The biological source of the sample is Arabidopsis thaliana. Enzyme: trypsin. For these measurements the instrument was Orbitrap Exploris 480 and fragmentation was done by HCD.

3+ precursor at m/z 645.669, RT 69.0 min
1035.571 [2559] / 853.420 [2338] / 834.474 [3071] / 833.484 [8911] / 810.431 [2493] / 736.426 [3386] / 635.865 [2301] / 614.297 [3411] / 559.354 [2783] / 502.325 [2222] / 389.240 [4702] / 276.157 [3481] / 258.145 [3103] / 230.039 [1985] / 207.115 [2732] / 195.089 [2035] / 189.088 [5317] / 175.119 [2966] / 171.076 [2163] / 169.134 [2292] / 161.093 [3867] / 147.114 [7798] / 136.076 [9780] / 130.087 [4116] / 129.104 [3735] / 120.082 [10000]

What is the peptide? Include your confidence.
  TSQLFGHETTPSFILEK: 99%

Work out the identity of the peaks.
{"147.114": "y(1)", "276.157": "y(2)", "389.240": "y(3)", "502.325": "y(4)", "736.426": "y(6)", "833.484": "y(7)", "1035.571": "y(9)", "189.088": "b(2)", "129.104": "y(1)-18", "130.087": "y(1)-17", "258.145": "y(2)-18", "171.076": "b(2)-18", "161.093": "a(2)", "195.089": "internal-GH", "120.082": "imm F"}

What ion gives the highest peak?
It is imm F at m/z 120.082: the immonium ion of phenylalanine.

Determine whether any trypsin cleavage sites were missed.
Missed cleavages: none.

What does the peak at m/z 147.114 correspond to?
The ion observed at m/z 147.114 is y(1). It represents the last residue (K), charge 1+.